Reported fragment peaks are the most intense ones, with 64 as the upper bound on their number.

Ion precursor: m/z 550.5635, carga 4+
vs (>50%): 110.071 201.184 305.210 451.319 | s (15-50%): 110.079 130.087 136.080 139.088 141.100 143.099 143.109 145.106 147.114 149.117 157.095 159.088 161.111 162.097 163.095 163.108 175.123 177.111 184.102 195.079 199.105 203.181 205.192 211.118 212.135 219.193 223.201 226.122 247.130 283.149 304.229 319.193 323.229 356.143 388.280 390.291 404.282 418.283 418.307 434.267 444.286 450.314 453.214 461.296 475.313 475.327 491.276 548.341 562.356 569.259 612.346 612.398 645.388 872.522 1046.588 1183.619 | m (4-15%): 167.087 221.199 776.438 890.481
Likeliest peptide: [iTRAQ8plex]-VGSLDNVGHLPAGGAVK[iTRAQ8plex]
Match probability: 90%
PTMs: an iTRAQ 8-plex tag on the N-terminus and an iTRAQ 8-plex tag on K17; Elemental formula: C83[13C]14H163N27[15N]2O28; Calculated monoisotopic mass: 2198.2633 Da; Explained intensity: 25%; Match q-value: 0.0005; Precursor neutral mass: 2198.225 Da; Stretches of unproven order: L4-D5, V7-G8, L10-V16
Ion assignments: immonium H 110.071 | tag ion 305.210 | b1 404.282 | y1 451.319 | b2 461.296 | b3 548.341 | b5 776.438 | b6 890.481 | b8 1046.588 | b9 1183.619

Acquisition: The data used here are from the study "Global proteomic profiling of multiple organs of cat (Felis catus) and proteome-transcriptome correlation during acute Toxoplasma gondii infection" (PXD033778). Organism: Felis catus. Experimental condition: time: 7 days post-infection. Proteolysis was carried out with trypsin. MS instrument: TripleTOF 5600.